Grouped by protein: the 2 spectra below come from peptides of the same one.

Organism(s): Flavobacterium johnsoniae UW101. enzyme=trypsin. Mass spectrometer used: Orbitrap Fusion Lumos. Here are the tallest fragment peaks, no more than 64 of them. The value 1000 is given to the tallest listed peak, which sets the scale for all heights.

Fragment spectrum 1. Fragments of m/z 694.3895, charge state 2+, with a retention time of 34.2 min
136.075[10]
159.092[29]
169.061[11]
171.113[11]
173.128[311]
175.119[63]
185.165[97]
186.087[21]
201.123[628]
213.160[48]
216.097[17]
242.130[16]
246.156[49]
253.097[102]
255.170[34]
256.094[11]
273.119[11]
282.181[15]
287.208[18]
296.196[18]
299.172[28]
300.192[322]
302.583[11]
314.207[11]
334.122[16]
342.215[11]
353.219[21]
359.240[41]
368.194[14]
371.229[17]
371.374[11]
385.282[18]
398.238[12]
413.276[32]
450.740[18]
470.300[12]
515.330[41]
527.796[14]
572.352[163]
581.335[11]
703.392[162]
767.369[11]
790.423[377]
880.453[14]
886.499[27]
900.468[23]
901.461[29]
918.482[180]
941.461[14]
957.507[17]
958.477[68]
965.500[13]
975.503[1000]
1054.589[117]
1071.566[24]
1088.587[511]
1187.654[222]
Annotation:
* 175.12 = y1 +R
* 246.16 = y2 +A
* 359.24 = y3 +I
* 515.33 = y5 +GV
* 572.35 = y6 +G
* 703.39 = y7 +M
* 790.42 = y8 +S
* 918.48 = y9 +Q
* 975.50 = y10 +G
* 1088.59 = y11 +L
* 1187.65 = y12 +V
* 201.12 = b2 +TV
* 300.19 = b3 +V
* 413.28 = b4 +L
* 470.30 = b5 +G
* 342.22 = y3-NH3
* 900.47 = y9-H2O
* 901.46 = y9-NH3
* 450.74 = y9-H2O^2+
* 958.48 = y10-NH3
* 1071.57 = y11-NH3
* 282.18 = b3-H2O
* 581.34 = b6-NH3
* 173.13 = a2
* 385.28 = a4
* 171.11 = internal LG
* 185.17 = internal VL-CO
* 186.09 = internal GQ
* 213.16 = internal VL
* 216.10 = internal QS
* 273.12 = internal GQS
* 299.17 = internal LGQ
* 398.24 = internal VLGQ
Candidate sequences:
1. TVVLGQSMGGVIAR (0.99)

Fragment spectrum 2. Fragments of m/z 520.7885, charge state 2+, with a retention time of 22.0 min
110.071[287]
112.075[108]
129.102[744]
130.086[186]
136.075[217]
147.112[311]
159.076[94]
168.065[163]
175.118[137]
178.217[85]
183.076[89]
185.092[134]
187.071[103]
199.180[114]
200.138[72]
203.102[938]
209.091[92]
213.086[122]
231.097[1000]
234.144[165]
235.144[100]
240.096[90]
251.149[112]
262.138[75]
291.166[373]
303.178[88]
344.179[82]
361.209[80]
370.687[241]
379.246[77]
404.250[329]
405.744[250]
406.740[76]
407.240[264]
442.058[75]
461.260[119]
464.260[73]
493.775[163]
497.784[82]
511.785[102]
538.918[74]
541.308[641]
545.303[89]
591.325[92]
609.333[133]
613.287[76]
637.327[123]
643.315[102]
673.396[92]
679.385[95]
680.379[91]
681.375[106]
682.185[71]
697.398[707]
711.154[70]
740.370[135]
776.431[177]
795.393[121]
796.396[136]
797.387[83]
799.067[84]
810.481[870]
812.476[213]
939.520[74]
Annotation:
* 147.11 = y1 +K
* 810.48 = y7
* 405.74 = y7^2+
* 939.52 = y8 +E
* 231.10 = b2 +TE
* 795.39 = b7
* 129.10 = y1-H2O
* 130.09 = y1-NH3
* 461.26 = y8-H2O^2+
* 213.09 = b2-H2O
* 203.10 = a2
* 511.79 = precursor-H2O^2+
* 110.07 = immonium H
Candidate sequences:
1. TESHQVLVK (0.90)

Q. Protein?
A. T9SS type A sorting domain-containing protein (Fjoh_3777, A5FDD4).

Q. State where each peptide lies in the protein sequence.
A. TVVLGQSMGGVIAR (398-411), TESHQVLVK (1155-1163).

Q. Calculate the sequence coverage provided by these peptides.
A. That is 23 of 1163 residues, so 2%.